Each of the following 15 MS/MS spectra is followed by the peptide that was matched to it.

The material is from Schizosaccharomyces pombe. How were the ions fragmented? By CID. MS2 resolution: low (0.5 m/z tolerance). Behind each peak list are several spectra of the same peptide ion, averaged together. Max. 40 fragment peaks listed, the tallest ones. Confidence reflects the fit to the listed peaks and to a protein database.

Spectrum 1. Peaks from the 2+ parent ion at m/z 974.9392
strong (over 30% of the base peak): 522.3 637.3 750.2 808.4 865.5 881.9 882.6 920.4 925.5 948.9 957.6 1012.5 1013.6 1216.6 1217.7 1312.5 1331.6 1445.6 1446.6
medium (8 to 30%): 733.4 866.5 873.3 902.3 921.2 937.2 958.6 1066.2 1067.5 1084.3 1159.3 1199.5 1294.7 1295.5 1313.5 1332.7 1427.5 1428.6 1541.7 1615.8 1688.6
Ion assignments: y4 (522.3); y5 (637.3); y6 (750.2); y7 (865.5); y8 (1012.5); y10 (1216.6); y11 (1331.6); y12 (1445.6); y14 (1615.8); y14++ (808.4); y15++ (881.9); b11 (1199.5); b12 (1312.5); b13 (1427.5); b14 (1541.7); b15 (1688.6); b9-NH3 (920.4); b10-NH3 (1067.5); b12-H2O (1294.7); b12-NH3 (1295.5); b7 or y6-NH3 (733.4); y7 13C (866.5); y8 13C (1013.6); y10 13C (1217.7); b12 13C (1313.5); y11 13C (1332.7); y12 13C (1446.6)
Interpretation: DAFGLNDGFFDIDNFNK
Probability: 99%

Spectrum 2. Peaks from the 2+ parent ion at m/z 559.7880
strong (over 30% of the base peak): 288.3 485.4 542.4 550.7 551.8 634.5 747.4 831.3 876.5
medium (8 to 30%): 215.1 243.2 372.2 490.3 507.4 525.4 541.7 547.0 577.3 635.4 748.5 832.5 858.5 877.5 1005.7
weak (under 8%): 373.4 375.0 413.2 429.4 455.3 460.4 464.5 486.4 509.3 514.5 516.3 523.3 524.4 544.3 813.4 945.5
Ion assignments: y2 (288.3); y4 (490.3); y5 (577.3); y6 (634.5); y7 (747.4); y8 (876.5); y9 (1005.7); b2 (243.2); b3 (372.2); b4 (485.4); b5 (542.4); b8 (831.3); y8-H2O (858.5); b5-H2O (524.4); b8-H2O (813.4); a2 (215.1); precursor-H2O++ (550.7); b3 13C (373.4); b4 13C (486.4); y6 13C (635.4); y7 13C (748.5); y8 13C (877.5)
Interpretation: IEELGSSDIR
Probability: 99%

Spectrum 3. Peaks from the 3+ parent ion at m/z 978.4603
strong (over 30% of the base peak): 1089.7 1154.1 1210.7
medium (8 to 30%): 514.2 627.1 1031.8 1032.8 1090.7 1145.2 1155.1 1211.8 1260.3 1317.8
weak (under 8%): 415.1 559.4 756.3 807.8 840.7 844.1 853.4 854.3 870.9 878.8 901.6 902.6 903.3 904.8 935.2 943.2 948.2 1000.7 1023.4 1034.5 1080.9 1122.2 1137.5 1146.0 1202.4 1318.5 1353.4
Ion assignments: y5 (559.4); y16++ (844.1); y17++ (901.6); y20++ (1089.7); y21++ (1154.1); y22++ (1210.7); y23++ (1260.3); y24++ (1317.8); y24+++ (878.8); y25++ (1353.4); b4 (415.1); b5 (514.2); b6 (627.1); b7 (756.3); y21-H2O++ (1145.2); y19++ or b20-H2O++ (1031.8)
Interpretation: DIADVIEDNM(ox)DGTSGALYAIFFHGFAK
Probability: 90%

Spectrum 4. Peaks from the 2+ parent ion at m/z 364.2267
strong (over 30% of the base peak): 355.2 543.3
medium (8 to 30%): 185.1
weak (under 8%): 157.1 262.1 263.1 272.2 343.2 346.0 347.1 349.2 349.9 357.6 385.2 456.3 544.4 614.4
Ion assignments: y3 (343.2); y5 (543.3); y6 (614.4); b2 (185.1); b4 (385.2); precursor-H2O++ (355.2); y5 13C (544.4)
Interpretation: IASLAPR
Probability: 99%

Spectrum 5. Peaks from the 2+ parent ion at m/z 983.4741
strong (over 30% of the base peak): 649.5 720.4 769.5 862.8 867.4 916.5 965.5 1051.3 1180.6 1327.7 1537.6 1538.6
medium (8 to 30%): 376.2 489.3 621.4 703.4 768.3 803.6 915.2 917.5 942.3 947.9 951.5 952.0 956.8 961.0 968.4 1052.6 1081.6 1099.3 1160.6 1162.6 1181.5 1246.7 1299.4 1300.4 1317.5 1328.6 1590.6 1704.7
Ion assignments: y3 (376.2); y4 (489.3); y5 (649.5); y6 (720.4); y7 (867.4); y9 (1051.3); y10 (1180.6); y11 (1327.7); y13 (1537.6); y13++ (769.5); y15++ (862.8); b11 (1246.7); b12 (1317.5); b14 (1590.6); b15 (1704.7); y6-NH3 (703.4); y10-H2O (1162.6); b6-H2O (621.4); b7-H2O (768.3); b9-H2O (968.4); b10-H2O (1081.6); y10 13C (1181.5); y11 13C (1328.6); y13 13C (1538.6)
Interpretation: EIGEPLFEAIM(ox)AC(cam)INSR
Probability: 99%

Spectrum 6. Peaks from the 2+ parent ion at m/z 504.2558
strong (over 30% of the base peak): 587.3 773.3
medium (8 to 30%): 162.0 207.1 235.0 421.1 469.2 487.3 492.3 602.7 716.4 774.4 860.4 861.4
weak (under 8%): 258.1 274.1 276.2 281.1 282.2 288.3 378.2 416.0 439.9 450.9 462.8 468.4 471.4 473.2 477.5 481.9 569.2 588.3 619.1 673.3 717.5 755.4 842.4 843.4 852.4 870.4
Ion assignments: y2 (276.2); y5 (587.3); y6 (716.4); y7 (773.3); y8 (860.4); b2 (235.0); b4 (421.1); b6 (619.1); b8 (861.4); y2-H2O (258.1); y4-NH3 (469.2); y5-H2O (569.2); y7-H2O (755.4); y8-H2O (842.4); b3-H2O (274.1); a2 (207.1); y5 13C (588.3); y7 13C (774.4)
Interpretation: FSGETPIEK
Probability: 99%

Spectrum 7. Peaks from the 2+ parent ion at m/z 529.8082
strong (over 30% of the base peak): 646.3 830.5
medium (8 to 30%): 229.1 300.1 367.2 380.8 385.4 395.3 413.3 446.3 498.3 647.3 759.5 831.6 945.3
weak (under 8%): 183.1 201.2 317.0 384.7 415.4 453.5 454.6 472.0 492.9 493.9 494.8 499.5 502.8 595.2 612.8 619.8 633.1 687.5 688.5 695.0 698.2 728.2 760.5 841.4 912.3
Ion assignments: y4 (446.3); y6 (646.3); y7 (759.5); y8 (830.5); y9 (945.3); b2 (229.1); b3 (300.1); b4 (413.3); b8 (841.4); b9 (912.3); b4-H2O (395.3); b6-H2O (595.2); a4 (385.4); a5 (498.3); y6 13C (647.3); y7 13C (760.5); y8 13C (831.6)
Interpretation: IDAILSEVAK
Probability: 99%

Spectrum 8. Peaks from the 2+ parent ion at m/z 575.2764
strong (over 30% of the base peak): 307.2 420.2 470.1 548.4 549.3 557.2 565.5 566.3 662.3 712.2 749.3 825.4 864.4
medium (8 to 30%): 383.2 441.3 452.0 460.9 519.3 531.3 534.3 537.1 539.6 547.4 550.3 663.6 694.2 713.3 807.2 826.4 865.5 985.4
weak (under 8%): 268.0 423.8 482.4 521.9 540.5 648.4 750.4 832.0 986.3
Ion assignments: y2 (307.2); y3 (420.2); y4 (549.3); y5 (662.3); y6 (749.3); y7 (864.4); y8++ (482.4); y4-H2O (531.3); y7-H2O++ (423.8); b3-H2O (268.0); b4-H2O (383.2); b8-H2O (825.4); b9-H2O (985.4); y4 13C (550.3); y6 13C (750.4); b8-H2O 13C (826.4); y7 13C (865.5); b9-H2O 13C (986.3)
Interpretation: EGVDSLEIC(cam)K
Probability: 99%

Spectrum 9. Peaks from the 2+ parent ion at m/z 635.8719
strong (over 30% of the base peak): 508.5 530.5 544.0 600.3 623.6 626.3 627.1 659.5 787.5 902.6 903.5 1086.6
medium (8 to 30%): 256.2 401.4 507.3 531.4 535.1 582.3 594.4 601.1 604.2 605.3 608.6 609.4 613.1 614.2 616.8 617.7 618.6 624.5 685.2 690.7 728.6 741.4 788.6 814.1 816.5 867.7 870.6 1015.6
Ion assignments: y3 (401.4); y4 (530.5); y5 (659.5); y6 (787.5); y7 (902.6); y8 (1015.6); y8++ (508.5); y9 (1086.6); y9++ (544.0); y10++ (600.3); b3 (256.2); b7 (741.4); b8 (870.6); b6-H2O (594.4); precursor-H2O++ (627.1); y4 13C (531.4); y6 13C (788.6); y7 13C (903.5)
Interpretation: AIALDKEEILR
Probability: 99%

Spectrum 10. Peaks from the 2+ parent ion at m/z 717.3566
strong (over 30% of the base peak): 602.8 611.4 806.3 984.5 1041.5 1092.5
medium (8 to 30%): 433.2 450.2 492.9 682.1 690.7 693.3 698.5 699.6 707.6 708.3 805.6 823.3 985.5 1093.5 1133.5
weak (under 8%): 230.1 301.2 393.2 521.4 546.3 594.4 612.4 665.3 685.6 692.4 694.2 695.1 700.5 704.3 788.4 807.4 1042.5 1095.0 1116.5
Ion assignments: y3 (301.2); y6 (611.4); y9 (984.5); y9++ (492.9); y10 (1041.5); y10++ (521.4); y11++ (602.8); b2 (230.1); b3 (393.2); b4 (450.2); b7 (823.3); b10 (1133.5); y6-NH3 (594.4); b4-NH3 (433.2); b6-NH3 (693.3); b7-NH3 (806.3); b10-NH3 (1116.5); precursor-H2O++ (708.3); y6 13C (612.4); b6-NH3 13C (694.2); b7-NH3 13C (807.4); y9 13C (985.5); y10 13C (1042.5)
Interpretation: DNYGPYLPNVGPK
Probability: 90%

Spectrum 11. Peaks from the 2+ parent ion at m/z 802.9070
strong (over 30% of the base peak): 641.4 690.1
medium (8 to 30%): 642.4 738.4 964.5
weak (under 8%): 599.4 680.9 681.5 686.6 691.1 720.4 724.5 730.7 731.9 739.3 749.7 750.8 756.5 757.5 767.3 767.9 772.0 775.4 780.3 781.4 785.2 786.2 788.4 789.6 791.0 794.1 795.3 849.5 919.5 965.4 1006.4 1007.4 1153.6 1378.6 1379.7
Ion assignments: y7 (641.4); y8 (756.5); y9 (919.5); y10 (1006.4); y11 (1153.6); y13 (1378.6); y13++ (690.1); b7 (849.5); b8 (964.5); y8-H2O (738.4); precursor-H2O++ (794.1); y7 13C (642.4); y8 13C (757.5); b8 13C (965.4); y10 13C (1007.4); y13 13C (1379.7)
Interpretation: IIPQFSYDPPGASGR
Probability: 90%

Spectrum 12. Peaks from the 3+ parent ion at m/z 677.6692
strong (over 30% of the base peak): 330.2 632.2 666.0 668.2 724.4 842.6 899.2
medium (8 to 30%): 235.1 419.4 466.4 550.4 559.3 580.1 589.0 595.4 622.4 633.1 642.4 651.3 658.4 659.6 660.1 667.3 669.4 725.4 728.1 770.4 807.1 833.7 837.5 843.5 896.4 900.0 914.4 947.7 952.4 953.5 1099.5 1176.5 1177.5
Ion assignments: y3 (466.4); y4 (595.4); y5 (724.4); y6 (837.5); y7 (952.4); y8 (1099.5); y8++ (550.4); y10++ (622.4); y12++ (728.1); y14++ (807.1); y15++ (842.6); y16++ (899.2); y17++ (947.7); y17+++ (632.2); b2 (235.1); b3-H2O (330.2); b6-H2O (559.3); b8-H2O (770.4); b12-H2O++ (589.0); y6++ or b4 (419.4); y5 13C (725.4); y7 13C (953.5)
Interpretation: HPLASAPNGSFDIEEYKR
Probability: 99%

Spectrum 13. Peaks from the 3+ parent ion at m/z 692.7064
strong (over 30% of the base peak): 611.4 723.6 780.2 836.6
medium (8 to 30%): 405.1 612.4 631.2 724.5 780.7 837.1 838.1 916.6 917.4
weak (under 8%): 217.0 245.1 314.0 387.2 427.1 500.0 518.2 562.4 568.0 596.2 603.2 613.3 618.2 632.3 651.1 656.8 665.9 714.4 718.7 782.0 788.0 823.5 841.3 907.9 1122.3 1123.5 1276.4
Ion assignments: y13++ (723.6); y14++ (780.2); y15++ (836.6); y16++ (916.6); y16+++ (611.4); b2 (245.1); b3 (405.1); b4 (518.2); b5 (631.2); y13-H2O++ (714.4); b4-H2O (500.0); a2 (217.0); a5 (603.2); b5 13C (632.3)
Interpretation: DEC(cam)LLPLLPALLSELDHK
Probability: 90%

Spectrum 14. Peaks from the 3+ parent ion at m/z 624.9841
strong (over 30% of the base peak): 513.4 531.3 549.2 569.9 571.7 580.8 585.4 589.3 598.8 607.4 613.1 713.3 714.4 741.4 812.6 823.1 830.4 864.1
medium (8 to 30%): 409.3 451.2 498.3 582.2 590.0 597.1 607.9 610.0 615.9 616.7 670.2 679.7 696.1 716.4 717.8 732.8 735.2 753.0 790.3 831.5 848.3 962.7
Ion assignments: y4 (498.3); y5 (585.4); y6 (713.3); y7 (812.6); y9++ (513.4); y10++ (569.9); y13++ (741.4); y14++ (823.1); b8 (962.7); b9++ (531.3); b10++ (580.8); b15++ (864.1); b12-H2O++ (679.7); b13-H2O++ (753.0); y6 13C (714.4)
Interpretation: EVYDDLINVVQSFGFK
Probability: 99%

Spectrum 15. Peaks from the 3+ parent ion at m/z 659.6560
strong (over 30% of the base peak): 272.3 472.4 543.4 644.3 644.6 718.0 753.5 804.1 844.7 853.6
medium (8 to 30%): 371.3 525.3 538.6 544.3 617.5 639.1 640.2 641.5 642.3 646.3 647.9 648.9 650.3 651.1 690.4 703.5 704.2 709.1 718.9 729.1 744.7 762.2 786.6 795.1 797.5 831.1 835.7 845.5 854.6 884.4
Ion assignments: y2 (272.3); y3 (371.3); y4 (472.4); y5 (543.4); y6 (690.4); y12++ (729.1); b7 (884.4); b10++ (644.6); b11++ (718.0); b12++ (753.5); b13++ (804.1); b14++ (853.6); b11-H2O++ (709.1); b13-H2O++ (795.1); b14-H2O++ (844.7); y5 13C (544.3)
Interpretation: DELYHLLC(cam)DQFATVPR
Probability: 90%